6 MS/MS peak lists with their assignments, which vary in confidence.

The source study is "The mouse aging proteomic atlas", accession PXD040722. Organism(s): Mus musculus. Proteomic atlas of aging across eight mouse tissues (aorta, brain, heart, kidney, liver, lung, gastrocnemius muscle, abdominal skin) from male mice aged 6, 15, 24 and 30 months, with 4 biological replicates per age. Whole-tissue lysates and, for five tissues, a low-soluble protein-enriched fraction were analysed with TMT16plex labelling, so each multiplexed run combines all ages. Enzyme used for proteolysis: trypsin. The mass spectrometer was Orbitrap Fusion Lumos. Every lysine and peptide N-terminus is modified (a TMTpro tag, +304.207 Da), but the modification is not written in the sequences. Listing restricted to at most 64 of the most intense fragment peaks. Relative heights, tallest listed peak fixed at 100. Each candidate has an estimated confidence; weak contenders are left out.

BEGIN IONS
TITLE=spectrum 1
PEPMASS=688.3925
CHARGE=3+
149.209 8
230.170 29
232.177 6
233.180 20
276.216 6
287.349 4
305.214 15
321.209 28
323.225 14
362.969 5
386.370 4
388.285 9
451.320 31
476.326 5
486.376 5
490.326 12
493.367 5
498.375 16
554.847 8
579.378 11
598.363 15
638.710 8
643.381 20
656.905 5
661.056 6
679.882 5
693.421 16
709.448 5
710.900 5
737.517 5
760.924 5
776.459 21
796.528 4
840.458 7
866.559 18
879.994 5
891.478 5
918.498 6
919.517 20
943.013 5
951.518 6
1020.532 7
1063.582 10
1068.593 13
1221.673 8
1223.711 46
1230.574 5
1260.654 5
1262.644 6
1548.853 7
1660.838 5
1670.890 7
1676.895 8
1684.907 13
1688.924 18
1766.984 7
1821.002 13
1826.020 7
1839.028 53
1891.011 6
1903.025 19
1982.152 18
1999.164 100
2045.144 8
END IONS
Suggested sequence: no peptide assigned

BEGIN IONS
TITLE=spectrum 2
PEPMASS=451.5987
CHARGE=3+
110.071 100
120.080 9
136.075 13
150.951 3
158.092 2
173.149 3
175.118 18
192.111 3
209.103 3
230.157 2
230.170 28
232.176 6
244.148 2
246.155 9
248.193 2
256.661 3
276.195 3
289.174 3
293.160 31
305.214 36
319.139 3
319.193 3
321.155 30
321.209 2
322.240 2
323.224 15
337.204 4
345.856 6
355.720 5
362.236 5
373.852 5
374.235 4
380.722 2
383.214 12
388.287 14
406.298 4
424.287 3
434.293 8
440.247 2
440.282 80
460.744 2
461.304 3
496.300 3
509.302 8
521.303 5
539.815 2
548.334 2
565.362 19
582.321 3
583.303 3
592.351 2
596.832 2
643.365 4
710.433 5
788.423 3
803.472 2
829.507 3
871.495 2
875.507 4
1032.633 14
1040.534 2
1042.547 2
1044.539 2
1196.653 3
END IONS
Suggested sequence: none found

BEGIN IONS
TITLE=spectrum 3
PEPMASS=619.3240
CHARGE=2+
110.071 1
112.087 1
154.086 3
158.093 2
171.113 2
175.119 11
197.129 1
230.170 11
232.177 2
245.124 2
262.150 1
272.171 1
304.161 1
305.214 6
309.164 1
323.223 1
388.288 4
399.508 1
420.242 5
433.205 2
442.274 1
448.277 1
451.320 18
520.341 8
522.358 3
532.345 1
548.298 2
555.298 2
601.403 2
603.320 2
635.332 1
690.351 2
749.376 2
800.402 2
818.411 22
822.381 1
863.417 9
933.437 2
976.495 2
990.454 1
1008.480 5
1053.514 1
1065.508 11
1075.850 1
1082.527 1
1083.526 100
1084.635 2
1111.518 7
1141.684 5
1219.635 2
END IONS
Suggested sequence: no peptide assigned

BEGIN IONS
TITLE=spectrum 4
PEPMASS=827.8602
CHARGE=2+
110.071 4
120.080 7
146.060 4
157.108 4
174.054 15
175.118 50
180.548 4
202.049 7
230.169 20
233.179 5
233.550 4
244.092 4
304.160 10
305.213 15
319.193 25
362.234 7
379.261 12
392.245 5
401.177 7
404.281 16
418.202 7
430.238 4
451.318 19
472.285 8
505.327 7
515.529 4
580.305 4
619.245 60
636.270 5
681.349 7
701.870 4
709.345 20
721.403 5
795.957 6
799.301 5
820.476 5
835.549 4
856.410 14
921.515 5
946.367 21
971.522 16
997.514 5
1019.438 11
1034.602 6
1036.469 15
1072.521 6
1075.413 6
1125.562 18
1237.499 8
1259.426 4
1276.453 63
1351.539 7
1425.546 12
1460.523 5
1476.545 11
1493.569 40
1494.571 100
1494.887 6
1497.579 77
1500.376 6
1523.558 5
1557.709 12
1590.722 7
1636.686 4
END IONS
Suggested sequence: no confident match

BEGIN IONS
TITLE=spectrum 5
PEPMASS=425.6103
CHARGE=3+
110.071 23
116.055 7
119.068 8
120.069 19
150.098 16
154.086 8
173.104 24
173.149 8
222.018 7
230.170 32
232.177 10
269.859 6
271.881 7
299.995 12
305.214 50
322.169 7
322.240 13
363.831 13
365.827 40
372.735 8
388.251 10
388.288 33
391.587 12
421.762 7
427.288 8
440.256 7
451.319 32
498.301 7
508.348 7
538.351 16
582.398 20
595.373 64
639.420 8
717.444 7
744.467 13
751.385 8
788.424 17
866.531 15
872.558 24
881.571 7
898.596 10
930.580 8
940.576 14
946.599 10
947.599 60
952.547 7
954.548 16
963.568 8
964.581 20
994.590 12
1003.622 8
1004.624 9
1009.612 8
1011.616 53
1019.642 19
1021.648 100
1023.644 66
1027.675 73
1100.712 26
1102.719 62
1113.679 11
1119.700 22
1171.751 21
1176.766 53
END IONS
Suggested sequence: no reliable match

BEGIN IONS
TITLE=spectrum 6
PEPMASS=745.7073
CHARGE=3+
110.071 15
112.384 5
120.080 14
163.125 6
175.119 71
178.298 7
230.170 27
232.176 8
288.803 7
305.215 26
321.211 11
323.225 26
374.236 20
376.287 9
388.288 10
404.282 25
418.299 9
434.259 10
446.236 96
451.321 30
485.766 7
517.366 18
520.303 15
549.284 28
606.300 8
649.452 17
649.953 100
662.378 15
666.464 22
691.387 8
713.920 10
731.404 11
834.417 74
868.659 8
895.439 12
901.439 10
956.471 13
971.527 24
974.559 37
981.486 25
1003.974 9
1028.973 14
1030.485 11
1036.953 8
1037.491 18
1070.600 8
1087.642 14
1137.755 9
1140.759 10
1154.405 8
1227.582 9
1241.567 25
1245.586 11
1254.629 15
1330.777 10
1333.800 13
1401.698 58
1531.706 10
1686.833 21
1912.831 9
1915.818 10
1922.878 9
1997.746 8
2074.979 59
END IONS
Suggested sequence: unidentified